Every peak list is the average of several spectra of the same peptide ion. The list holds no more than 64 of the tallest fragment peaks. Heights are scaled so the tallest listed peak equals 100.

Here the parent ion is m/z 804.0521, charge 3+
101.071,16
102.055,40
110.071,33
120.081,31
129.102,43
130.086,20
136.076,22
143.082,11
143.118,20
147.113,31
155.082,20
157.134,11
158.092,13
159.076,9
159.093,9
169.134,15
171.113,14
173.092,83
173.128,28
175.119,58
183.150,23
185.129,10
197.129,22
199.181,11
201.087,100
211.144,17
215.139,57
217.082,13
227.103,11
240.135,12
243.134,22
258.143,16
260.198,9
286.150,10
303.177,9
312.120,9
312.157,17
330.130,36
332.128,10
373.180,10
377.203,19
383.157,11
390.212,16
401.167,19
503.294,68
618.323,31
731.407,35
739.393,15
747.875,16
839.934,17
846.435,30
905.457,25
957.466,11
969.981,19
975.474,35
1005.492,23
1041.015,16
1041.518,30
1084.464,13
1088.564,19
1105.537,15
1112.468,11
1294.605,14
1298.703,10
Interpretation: AEEAAEMAISSPLLEDIDLSGAR with a sodium ion in place of a proton (+21.982 Da); the site is not settled
Match confidence: 99%
Interpreted peaks:
101.071,16 [?]
102.055,40 [immonium E]
110.071,33 [?]
120.081,31 [?]
129.102,43 [?]
130.086,20 [?]
136.076,22 [?]
143.082,11 [internal AA]
143.118,20 [?]
147.113,31 [?]
155.082,20 [?]
157.134,11 [internal AI-CO]
158.092,13 [y1-NH3]
159.076,9 [?]
159.093,9 [?]
169.134,15 [?]
171.113,14 [?]
173.092,83 [a2]
173.128,28 [?]
175.119,58 [y1]
183.150,23 [internal PL-CO]
185.129,10 [internal AI]
197.129,22 [?]
199.181,11 [?]
201.087,100 [b2]
211.144,17 [internal PL]
215.139,57 [internal LE-CO]
217.082,13 [?]
227.103,11 [?]
240.135,12 [internal LSG-H2O]
243.134,22 [internal LE]
258.143,16 [internal LSG]
260.198,9 [?]
286.150,10 [y3-NH3]
303.177,9 [y3]
312.120,9 [b3-H2O]
312.157,17 [?]
330.130,36 [b3]
332.128,10 [?]
373.180,10 [y4-NH3]
377.203,19 [?]
383.157,11 [b4-H2O]
390.212,16 [y4]
401.167,19 [b4]
503.294,68 [y5]
618.323,31 [y6]
731.407,35 [y7]
739.393,15 [?]
747.875,16 [?]
839.934,17 [?]
846.435,30 [y8]
905.457,25 [?]
957.466,11 [y9-H2O]
969.981,19 [y18^2]
975.474,35 [y9]
1005.492,23 [y19^2]
1041.015,16 [y20^2]
1041.518,30 [y20^2+i]
1084.464,13 [a11]
1088.564,19 [y10]
1105.537,15 [y21^2]
1112.468,11 [b11]
1294.605,14 [?]
1298.703,10 [y12]

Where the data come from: The origin of the sample is Escherichia coli. Fragmentation by HCD.